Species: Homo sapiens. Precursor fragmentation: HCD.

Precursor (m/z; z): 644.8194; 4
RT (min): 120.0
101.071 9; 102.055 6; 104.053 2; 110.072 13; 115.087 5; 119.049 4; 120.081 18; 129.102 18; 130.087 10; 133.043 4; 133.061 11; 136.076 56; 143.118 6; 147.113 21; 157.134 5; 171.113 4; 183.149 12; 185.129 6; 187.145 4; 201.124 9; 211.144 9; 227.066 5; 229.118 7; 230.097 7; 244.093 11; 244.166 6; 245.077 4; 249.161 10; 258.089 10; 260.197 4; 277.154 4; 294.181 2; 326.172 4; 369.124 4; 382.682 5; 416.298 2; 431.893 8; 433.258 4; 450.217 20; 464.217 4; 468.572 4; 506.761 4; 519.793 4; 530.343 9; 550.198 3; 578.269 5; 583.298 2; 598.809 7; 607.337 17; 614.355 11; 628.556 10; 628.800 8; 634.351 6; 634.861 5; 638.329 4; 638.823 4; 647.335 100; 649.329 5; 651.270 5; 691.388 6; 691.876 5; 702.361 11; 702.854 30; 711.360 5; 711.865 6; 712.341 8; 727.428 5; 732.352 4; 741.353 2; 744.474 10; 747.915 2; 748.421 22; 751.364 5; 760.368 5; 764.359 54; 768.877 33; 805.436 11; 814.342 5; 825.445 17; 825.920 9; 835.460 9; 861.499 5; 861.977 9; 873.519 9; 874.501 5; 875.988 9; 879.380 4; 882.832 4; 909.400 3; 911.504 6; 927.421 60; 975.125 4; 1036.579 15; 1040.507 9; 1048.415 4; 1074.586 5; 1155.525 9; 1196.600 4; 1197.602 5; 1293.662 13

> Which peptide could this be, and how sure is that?
LYRTDDYLDQPC(cam)YETINRIK (high)

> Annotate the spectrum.
imm Q (101.07); imm E (102.06); y1-H2O (129.10); y1-NH3 (130.09); imm C(cam) (133.04); imm Y (136.08); y1 (147.11); internal-LD-CO (201.12); internal-LD (229.12); internal-PC(cam)-CO (230.10); internal-DQ (244.09); a2 (249.16); internal-PC(cam) (258.09); y2 (260.20); b2 (277.15); b6 2+ (382.68); y3 (416.30); y10 3+ (431.89); b3 (433.26); b7 2+ (464.22); y4 (530.34); internal-PC(cam)YE (550.20); b9 2+ (578.27); y9 2+ (598.81); y10-H2O 2+ (638.33); y10-NH3 2+ (638.82); y10 2+ (647.34); b5 (649.33); y11-H2O 2+ (702.36); y11-NH3 2+ (702.85); y11 2+ (711.36); y11 2+ 13C (711.87); y6 (744.47); y12-NH3 2+ (760.37); b6 (764.36); y12 2+ (768.88); y7 (873.52); b7 (927.42); y8 (1036.58); b8 (1040.51); b9 (1155.53); y9 (1196.60); y9 13C (1197.60); y10 (1293.66)

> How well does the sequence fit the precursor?
The calculated m/z is 644.8167, so the error is +4.2 ppm.